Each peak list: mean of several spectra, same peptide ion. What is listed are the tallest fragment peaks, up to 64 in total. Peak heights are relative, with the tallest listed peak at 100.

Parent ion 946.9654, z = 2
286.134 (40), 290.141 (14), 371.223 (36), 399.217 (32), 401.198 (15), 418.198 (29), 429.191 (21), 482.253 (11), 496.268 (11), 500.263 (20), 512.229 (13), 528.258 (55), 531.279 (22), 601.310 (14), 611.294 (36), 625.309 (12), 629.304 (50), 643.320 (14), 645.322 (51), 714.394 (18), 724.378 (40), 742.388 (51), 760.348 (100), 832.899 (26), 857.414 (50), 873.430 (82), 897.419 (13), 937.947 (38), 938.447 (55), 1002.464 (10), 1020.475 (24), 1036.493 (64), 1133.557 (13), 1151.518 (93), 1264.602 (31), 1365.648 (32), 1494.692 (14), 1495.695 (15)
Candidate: VEGLETLDYLDNLQDR 0.99
Modified residues: none
Elemental formula: C81H129N21O31
Assigned peaks:
286.134 (40) b3, 290.141 (14) y2, 371.223 (36) a4, 399.217 (32) b4, 401.198 (15) int GLET, 418.198 (29) y3, 429.191 (21) int EGLE, 482.253 (11) ?, 496.268 (11) ?, 500.263 (20) a5, 512.229 (13) ?, 528.258 (55) b5, 531.279 (22) y4, 601.310 (14) a6, 611.294 (36) b6-H2O, 625.309 (12) ?, 629.304 (50) b6, 643.320 (14) ?, 645.322 (51) y5, 714.394 (18) a7, 724.378 (40) b7-H2O, 742.388 (51) b7, 760.348 (100) y6, 832.899 (26) y14++, 857.414 (50) b8, 873.430 (82) y7, 897.419 (13) y15++, 937.947 (38) precursor-H2O++, 938.447 (55) precursor-NH3++, 1002.464 (10) b9-H2O, 1020.475 (24) b9, 1036.493 (64) y8, 1133.557 (13) b10, 1151.518 (93) y9, 1264.602 (31) y10, 1365.648 (32) y11, 1494.692 (14) y12, 1495.695 (15) y12 M+1

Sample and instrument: The biological source of the sample is Zea mays. Fragmented by CID.